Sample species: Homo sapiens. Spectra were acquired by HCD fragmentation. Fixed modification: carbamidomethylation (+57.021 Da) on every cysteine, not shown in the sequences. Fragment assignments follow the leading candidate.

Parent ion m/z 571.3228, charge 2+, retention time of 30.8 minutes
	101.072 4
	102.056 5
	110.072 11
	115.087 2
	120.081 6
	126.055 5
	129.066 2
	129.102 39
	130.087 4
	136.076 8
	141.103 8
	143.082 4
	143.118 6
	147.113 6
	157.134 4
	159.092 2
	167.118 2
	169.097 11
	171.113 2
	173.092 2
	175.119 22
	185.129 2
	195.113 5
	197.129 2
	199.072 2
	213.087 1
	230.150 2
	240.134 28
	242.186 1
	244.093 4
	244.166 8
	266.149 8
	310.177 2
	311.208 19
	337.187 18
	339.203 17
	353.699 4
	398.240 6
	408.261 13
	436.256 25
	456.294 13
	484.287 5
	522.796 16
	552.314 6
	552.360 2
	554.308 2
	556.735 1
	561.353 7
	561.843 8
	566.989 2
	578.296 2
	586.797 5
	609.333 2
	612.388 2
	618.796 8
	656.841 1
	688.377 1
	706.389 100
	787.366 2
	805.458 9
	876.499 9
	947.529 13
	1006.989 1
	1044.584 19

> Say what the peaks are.
y(1) +K at 147.113 | y(2) +P at 244.166 | y(4) +PG at 398.240 | y(6) +PG at 552.314 | y(7) +G at 609.333 | y(8) +P at 706.389 | y(8)^2 at 353.699 | y(9) +V at 805.458 | y(10) +A at 876.499 | y(11) +A at 947.529 | y(12) +P at 1044.584 | y(12)^2 at 522.796 | b(2) +PP at 195.113 | b(3) +A at 266.149 | b(4) +A at 337.187 | b(5) +V at 436.256 | y(1)-H2O at 129.102 | y(1)-NH3 at 130.087 | a(2) at 167.118 | a(5) at 408.261 | int AA-CO at 115.087 | int PA-CO at 141.103 | int AA at 143.082 | int AV-CO at 143.118 | int PA at 169.097 | int AV at 171.113 | int VP at 197.129 | int PAA at 240.134 | int PAAV at 339.203

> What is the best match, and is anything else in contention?
PPAAVPGPGPGPK [confident, 99%]

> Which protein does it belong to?
Splicing factor, proline- and glutamine-rich (SFPQ, P23246), residues 187 to 199.

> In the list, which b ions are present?
b2, b3, b4 and b5.

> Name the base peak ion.
The identity of the m/z 706.389 peak is y(8): the last 8 residues (PGPGPGPK), charge 1+.

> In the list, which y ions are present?
y1, y2, y4, y6, y7, y8, y9, y10, y11 and y12.